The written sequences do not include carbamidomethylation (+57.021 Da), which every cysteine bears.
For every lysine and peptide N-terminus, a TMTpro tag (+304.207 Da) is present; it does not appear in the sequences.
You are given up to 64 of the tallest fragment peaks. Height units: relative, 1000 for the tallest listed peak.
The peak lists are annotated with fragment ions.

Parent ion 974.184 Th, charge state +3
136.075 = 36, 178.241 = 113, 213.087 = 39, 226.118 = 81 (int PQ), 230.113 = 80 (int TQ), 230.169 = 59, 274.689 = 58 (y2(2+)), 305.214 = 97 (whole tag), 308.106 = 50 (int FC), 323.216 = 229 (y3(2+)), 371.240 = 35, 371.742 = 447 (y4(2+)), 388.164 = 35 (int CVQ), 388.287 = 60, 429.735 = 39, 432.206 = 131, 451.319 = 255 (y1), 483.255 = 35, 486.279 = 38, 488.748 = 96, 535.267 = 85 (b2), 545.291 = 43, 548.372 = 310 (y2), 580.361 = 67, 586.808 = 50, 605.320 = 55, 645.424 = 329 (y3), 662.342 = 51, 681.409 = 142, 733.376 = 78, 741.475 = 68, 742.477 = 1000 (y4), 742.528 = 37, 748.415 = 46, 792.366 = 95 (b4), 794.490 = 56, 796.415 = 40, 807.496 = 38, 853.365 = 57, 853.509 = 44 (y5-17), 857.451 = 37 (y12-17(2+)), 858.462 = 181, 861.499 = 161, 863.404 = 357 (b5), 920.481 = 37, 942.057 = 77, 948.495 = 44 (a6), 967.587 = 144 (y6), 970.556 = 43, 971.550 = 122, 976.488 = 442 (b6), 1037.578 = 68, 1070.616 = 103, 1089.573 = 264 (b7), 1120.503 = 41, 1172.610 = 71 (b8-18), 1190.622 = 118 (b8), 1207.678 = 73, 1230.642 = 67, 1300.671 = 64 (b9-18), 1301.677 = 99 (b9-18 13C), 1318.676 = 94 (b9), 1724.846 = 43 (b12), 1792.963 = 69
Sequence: DDQEAILTQFCVQTPQPPPK [very strong, 99%]
Chemical formula: C117[13C]14H208N28[15N]4O40S
Calculated monoisotopic mass: 2919.5297 Da
Intensity explained: 66%
Protein: SH3 domain-binding protein 4 (SH3BP4, Q9P0V3)
Species: Homo sapiens
Precursor neutral mass: 2919.530 Da
Residues whose order the peaks leave open: D1-D2, Q3-E4, F10-V12, Q13-T14, P15-Q16

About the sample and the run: The sample was taken from Homo sapiens. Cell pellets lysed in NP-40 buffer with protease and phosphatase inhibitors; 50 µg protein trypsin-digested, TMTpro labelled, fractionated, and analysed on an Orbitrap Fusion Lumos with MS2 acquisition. Protease for the digest: trypsin. Instrument: Orbitrap Fusion Lumos (fragmentation by HCD).